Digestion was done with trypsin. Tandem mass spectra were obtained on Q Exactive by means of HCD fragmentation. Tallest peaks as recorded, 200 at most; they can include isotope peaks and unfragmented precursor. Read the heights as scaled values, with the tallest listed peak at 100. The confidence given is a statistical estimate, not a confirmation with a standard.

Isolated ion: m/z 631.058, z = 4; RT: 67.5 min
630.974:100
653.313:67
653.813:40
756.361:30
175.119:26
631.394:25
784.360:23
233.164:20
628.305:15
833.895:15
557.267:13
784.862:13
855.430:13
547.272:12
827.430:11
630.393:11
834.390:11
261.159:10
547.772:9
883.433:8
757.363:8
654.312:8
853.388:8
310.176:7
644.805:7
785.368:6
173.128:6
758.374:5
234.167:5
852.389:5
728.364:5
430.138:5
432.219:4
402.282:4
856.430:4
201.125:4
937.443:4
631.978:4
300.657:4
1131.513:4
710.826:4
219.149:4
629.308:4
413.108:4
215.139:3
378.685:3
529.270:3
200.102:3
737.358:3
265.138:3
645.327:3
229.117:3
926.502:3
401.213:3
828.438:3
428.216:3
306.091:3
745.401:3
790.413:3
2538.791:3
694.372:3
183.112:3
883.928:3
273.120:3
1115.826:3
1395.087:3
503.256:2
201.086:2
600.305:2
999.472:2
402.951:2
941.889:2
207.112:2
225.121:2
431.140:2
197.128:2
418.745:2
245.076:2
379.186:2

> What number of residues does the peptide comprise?
Residues: 23.

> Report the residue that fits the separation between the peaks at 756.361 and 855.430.
Observed difference: 99.069. Matching residue: valine (V). Residue mass: 99.068.

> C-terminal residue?
R (arginine).

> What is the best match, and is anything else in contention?
DRDGLAQVVFDPDRAESFAAADR
Conf.: almost certain

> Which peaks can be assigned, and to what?
175.119 [y1], 432.219 [y4], 503.256 [y5], 737.358 [y7], 937.443 [y9], 547.272 [y10++], 653.313 [y12++], 710.826 [y13++], 784.360 [y14++], 833.895 [y15++], 883.433 [y16++], 557.267 [b5], 628.305 [b6], 756.361 [b7], 378.685 [b7++], 855.430 [b8], 428.216 [b8++], 273.120 [y2-NH3], 644.805 [y12-NH3++], 529.270 [a5], 728.364 [a7], 200.102 [int AQ], 201.086 [int AE], 379.186 [b7++ M+1], 547.772 [y10++ M+1], 629.308 [b6 M+1], 653.813 [y12++ M+1], 654.312 [y12++ M+2], 757.363 [b7 M+1], 784.862 [y14++ M+1], 785.368 [y14++ M+2], 834.390 [y15++ M+1], 856.430 [b8 M+1], 883.928 [y16++ M+1]

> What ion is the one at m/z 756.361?
Assignment for m/z 756.361: b7, i.e. the first 7 residues (DRDGLAQ), charge 1+.

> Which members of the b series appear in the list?
b5, b6, b7 and b8.

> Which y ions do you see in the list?
y1, y4, y5, y7, y9, y10, y12, y13, y14, y15 and y16.